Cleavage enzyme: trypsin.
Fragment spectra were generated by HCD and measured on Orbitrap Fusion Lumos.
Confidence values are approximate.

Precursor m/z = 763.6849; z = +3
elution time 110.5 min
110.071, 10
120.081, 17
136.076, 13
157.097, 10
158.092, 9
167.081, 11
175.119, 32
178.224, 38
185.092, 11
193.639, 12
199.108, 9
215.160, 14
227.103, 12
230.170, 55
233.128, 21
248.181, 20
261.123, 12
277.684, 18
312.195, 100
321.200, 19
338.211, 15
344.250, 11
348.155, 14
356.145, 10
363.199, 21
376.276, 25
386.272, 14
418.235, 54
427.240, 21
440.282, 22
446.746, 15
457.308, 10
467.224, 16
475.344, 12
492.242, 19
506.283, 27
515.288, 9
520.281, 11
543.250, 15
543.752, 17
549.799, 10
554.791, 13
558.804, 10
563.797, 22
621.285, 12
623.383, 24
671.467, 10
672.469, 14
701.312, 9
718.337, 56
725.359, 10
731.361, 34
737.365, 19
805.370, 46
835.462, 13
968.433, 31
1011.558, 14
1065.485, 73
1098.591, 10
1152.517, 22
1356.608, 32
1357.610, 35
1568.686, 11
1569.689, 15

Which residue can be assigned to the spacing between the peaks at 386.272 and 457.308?
The residue matching the gap of 71.036 is alanine (A), residue mass 71.037.

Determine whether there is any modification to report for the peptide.
Yes, report a TMT 6/10/11-plex tag on the N-terminus and phosphorylation on S4.

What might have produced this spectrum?
[+229.1629]-RAPS[+79.9663]PDGFSPYSPEETSR
Estimated probability: 99%

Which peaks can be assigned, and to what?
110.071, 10 [unknown]
120.081, 17 [immonium F]
136.076, 13 [immonium Y]
157.097, 10 [internal SP-CO]
158.092, 9 [y1-NH3]
167.081, 11 [internal SP-H2O]
175.119, 32 [y1]
178.224, 38 [unknown]
185.092, 11 [internal SP]
193.639, 12 [b1 2+]
199.108, 9 [internal PE-CO]
215.160, 14 [unknown]
227.103, 12 [internal PE]
230.170, 55 [tag ion]
233.128, 21 [internal PY-CO]
248.181, 20 [unknown]
261.123, 12 [internal PY]
277.684, 18 [b3 2+]
312.195, 100 [b4-H3PO4 2+]
321.200, 19 [unknown]
338.211, 15 [unknown]
344.250, 11 [unknown]
348.155, 14 [internal SPY]
356.145, 10 [internal PEE]
363.199, 21 [y3]
376.276, 25 [unknown]
386.272, 14 [b1]
418.235, 54 [b6-H3PO4 2+]
427.240, 21 [unknown]
440.282, 22 [b2-NH3]
446.746, 15 [b7-H3PO4 2+]
457.308, 10 [b2]
467.224, 16 [b6 2+]
475.344, 12 [unknown]
492.242, 19 [y4]
506.283, 27 [unknown]
515.288, 9 [unknown]
520.281, 11 [b8-H3PO4 2+]
543.250, 15 [unknown]
543.752, 17 [unknown]
549.799, 10 [unknown]
554.791, 13 [unknown]
558.804, 10 [unknown]
563.797, 22 [b9-H3PO4 2+]
621.285, 12 [y5]
623.383, 24 [b4-H3PO4]
671.467, 10 [unknown]
672.469, 14 [unknown]
701.312, 9 [y6-NH3]
718.337, 56 [y6]
725.359, 10 [unknown]
731.361, 34 [unknown]
737.365, 19 [b12-H3PO4 2+]
805.370, 46 [y7]
835.462, 13 [b6-H3PO4]
968.433, 31 [y8]
1011.558, 14 [unknown]
1065.485, 73 [y9]
1098.591, 10 [unknown]
1152.517, 22 [y10]
1356.608, 32 [y12]
1357.610, 35 [y12 M+1]
1568.686, 11 [y14]
1569.689, 15 [y14 M+1]

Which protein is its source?
Mitogen-activated protein kinase kinase kinase 1 (Map3k1, P53349), residues 284 to 301.

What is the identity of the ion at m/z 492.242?
The ion at m/z 492.242 is y4, corresponding to the last 4 residues (ETSR), charge 1+.